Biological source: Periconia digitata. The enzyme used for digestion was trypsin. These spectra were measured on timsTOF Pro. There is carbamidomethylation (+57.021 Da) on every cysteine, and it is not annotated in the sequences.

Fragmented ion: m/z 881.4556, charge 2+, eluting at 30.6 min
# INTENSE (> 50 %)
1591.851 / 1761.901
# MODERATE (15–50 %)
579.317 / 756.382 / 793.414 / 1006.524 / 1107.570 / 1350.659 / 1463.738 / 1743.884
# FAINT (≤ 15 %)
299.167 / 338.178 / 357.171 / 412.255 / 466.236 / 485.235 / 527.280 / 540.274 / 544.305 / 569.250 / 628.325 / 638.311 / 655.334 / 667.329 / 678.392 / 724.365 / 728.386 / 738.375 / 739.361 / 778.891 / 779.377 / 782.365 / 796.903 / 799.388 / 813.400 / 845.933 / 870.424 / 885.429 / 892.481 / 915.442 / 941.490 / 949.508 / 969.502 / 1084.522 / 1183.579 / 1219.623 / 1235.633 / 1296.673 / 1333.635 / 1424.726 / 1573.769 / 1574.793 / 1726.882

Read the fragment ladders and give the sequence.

The precursor ion (m/z 881.4556, charge 2+) has a neutral mass of 1760.897 Da.

y ions read from the C-terminal end; the starting point is water plus a proton (19.018):
y2 338.178: +319.160 = possibly R + Y
y3 466.236: +128.058 = Q
y4 579.317: +113.081 = L/I
y5 678.392: +99.075 = V
y6 793.414: +115.022 = D
y7 892.481: +99.067 = V
y8 949.508: +57.027 = G
y9 1006.524: +57.016 = G
y10 1107.570: +101.046 = T
y11 1235.633: +128.063 = Q
y12 1350.659: +115.026 = D
y13 1463.738: +113.079 = L/I
What remains between the final y ion and the whole peptide (MH+)? 298.17 = a gap, left open

b series, N-terminal end first, starting from the mass of a proton (1.007):
b? 299.167: +298.160 = a gap, left open
b? 412.255: +113.088 = L/I
b? 527.280: +115.025 = D
b? 655.334: +128.054 = Q
b? 756.382: +101.048 = T
b? 813.400: +57.018 = G
b? 870.424: +57.024 = G
b? 969.502: +99.078 = V
b? 1084.522: +115.020 = D
b? 1183.579: +99.057 = V
b? 1296.673: +113.094 = L/I
b? 1424.726: +128.053 = Q
End of the b ladder to MH+ - H2O: 319.17 = possibly R + Y

Partial sequence: {298.160}LDQTGGVDVLQ{319.160}. Any L could be I.

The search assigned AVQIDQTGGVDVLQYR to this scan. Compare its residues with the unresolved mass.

298.160 = AVQ (calculated 298.164)
319.160 = YR (calculated 319.164)
Whole peptide: calculated 1760.906 Da, measured 1760.897.

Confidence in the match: confident
Matched peaks: b3 = 299.167, y2 = 338.178, int QID = 357.171, b4 = 412.255, y3 = 466.236, int QIDQ = 485.235, b5 = 527.280, y4 = 579.317, b6-17 = 638.311, b6 = 655.334, y12-17(2+) = 667.329, y5 = 678.392, a7 = 728.386, b7-18 = 738.375, b7-17 = 739.361, b7 = 756.382, y6 = 793.414, b8 = 813.400, y15(2+) = 845.933, b9 = 870.424, y7 = 892.481, y8 = 949.508, b10 = 969.502, y9 = 1006.524, b11 = 1084.522, y10 = 1107.570, b12 = 1183.579, y11 = 1235.633, b13 = 1296.673, y12-17 = 1333.635, y12 = 1350.659, b14 = 1424.726, y13 = 1463.738, y14-18 = 1573.769, y14-17 = 1574.793, p = 1761.901